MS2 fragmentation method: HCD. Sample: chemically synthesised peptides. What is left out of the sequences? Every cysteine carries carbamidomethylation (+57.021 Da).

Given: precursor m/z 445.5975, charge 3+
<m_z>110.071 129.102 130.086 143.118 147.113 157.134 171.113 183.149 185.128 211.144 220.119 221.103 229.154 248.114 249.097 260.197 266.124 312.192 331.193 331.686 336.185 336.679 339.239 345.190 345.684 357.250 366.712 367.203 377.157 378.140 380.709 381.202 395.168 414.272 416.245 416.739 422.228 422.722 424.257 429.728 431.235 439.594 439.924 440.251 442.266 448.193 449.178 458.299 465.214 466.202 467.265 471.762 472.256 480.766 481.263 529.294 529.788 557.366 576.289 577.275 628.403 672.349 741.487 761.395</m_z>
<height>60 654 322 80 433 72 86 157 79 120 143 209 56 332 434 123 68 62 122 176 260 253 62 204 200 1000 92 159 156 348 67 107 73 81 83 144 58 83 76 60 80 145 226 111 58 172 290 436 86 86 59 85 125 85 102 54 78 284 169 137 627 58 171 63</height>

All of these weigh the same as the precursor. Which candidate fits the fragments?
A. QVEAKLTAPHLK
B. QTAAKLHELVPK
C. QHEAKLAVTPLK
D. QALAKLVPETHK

Candidate C, QHEAKLAVTPLK.

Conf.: very high, 99%
Annotated peaks: 357.250 [y3], 129.102 [y1-H2O], 628.403 [y6], 458.299 [y4], 249.097 [b2-NH3], 147.113 [y1], 378.140 [b3-NH3], 248.114 [b2-H2O], 130.086 [y1-NH3], 449.178 [b4-NH3], 557.366 [y5], 439.924 [precursor-NH3+++], 345.190 [b6-H2O++], 345.684 [b6-NH3++], 448.193 [b4-H2O], 741.487 [y7], 576.289 [b5-H2O], 183.149 [internal-PL-CO], 377.157 [b3-H2O], 439.594 [precursor-H2O+++], 577.275 [b5-NH3], 260.197 [y2], 211.144 [internal-PL], 381.202 [b7-NH3++], 481.263 [b9-NH3++], 171.113 [internal-AV], 466.202 [b4], 480.766 [b9-H2O++], 143.118 [internal-AV-CO], 185.128 [internal-LA], 529.788 [b10-NH3++], 395.168 [b3], 157.134 [internal-LA-CO], 266.124 [b2], 380.709 [b7-H2O++], 761.395 [b7-NH3], 312.192 [internal-TPL], 339.239 [y3-H2O], 110.071 [Imm-H], 442.266 [internal-EAKL], 529.294 [b10-H2O++]